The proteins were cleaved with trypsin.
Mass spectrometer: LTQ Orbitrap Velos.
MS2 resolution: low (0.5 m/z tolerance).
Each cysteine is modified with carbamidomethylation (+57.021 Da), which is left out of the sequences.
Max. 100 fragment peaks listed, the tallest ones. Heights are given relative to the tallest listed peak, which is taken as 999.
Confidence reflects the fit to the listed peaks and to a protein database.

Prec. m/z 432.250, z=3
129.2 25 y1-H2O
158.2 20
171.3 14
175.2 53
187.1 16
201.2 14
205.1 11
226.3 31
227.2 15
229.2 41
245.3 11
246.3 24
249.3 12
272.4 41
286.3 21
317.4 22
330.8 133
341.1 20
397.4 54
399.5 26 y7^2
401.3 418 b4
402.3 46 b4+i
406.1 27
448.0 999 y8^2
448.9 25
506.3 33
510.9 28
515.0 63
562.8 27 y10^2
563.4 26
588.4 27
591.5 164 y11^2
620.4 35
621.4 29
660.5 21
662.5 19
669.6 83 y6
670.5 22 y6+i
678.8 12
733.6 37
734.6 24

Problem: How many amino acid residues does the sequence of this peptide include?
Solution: The peptide has 12 residues.

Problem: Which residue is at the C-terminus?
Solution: Lysine (K).

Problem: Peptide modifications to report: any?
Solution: None.

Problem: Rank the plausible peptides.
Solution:
1. LGDDPKAPQLIK 0.99

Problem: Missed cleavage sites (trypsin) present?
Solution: Yes, 1; the enzyme did not cut after K6.

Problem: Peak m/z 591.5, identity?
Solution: The identity of the m/z 591.5 peak is y11^2: the last 11 residues (GDDPKAPQLIK), charge 2+.